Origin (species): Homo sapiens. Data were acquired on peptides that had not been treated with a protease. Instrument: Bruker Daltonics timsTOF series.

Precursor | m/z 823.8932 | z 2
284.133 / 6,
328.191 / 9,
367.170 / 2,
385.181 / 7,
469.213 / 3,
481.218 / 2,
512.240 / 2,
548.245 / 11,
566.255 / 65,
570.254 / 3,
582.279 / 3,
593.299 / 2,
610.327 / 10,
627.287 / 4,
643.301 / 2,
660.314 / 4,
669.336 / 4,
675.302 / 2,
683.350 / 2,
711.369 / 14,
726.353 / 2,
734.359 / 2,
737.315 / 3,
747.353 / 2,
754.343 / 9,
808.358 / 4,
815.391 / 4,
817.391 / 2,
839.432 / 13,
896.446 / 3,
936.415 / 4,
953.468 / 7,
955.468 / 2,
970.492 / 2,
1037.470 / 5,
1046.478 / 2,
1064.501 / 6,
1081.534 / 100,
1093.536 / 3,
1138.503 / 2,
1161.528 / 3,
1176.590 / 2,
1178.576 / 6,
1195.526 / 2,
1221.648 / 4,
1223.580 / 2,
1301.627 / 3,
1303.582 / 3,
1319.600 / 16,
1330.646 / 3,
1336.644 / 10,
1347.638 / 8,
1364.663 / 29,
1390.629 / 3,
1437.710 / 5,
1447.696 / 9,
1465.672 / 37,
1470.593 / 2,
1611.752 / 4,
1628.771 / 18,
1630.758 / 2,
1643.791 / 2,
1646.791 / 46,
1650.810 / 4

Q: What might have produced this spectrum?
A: {"KQAPGQTQGGQPWTY": "99%"}

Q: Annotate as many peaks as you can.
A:
  469.213 y(3) +WTY
  566.255 y(4) +P
  808.358 y(7) +GGQ
  936.415 y(8) +Q
  1037.470 y(9) +T
  1319.600 y(12) +PGQ
  1390.629 y(13) +A
  328.191 b(3) +KQA
  610.327 b(6) +PGQ
  711.369 b(7) +T
  839.432 b(8) +Q
  896.446 b(9) +G
  953.468 b(10) +G
  1081.534 b(11) +Q
  1178.576 b(12) +P
  1364.663 b(13) +W
  1465.672 b(14) +T
  548.245 y(4)-H2O
  593.299 b(6)-NH3
  1064.501 b(11)-NH3
  1161.528 b(12)-NH3
  1347.638 b(13)-NH3
  1447.696 b(14)-H2O
  1437.710 a(14)
  815.391 precursor-NH3++
  1646.791 precursor
  284.133 internal PW
  367.170 internal PWT-H2O
  385.181 internal PWT
  512.240 internal PGQTQ

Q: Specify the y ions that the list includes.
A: y3, y4, y7, y8, y9, y12 and y13.

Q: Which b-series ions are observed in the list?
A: b3, b6, b7, b8, b9, b10, b11, b12, b13 and b14.

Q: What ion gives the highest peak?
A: m/z 1081.534 corresponds to b(11), i.e. the first 11 residues (KQAPGQTQGGQ), charge 1+.